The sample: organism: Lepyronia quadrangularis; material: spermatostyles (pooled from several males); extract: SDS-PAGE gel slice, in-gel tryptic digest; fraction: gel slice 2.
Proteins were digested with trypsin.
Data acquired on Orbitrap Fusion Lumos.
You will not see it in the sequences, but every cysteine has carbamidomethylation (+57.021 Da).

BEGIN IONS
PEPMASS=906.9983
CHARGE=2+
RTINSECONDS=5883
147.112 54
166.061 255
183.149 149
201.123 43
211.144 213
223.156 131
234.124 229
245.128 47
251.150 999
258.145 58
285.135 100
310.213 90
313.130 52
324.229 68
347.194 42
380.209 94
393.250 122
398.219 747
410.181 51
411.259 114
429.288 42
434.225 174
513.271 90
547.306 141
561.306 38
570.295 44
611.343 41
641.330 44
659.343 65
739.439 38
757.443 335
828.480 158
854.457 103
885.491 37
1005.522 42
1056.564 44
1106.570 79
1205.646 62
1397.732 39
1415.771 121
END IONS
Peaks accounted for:
- y1, 147.11
- y3, 347.19
- y4, 434.23
- y5, 547.31
- y10, 1106.57
- y11, 1205.65
- y13, 1415.77
- b2, 251.15
- b3, 398.22
- y2-H2O, 258.15
- b3-H2O, 380.21
- a2, 223.16
- int PL-CO, 183.15
- int IS, 201.12
- int PL, 211.14
- int FP, 245.13
- int HF, 285.14
- int PLV, 310.21
Putative peptide: IHFPLVT(fo)YAPVISAEK
ID confidence: 30%
Also possible: another sequence or form (confidence 70%)
Precursor neutral mass: 1811.982 Da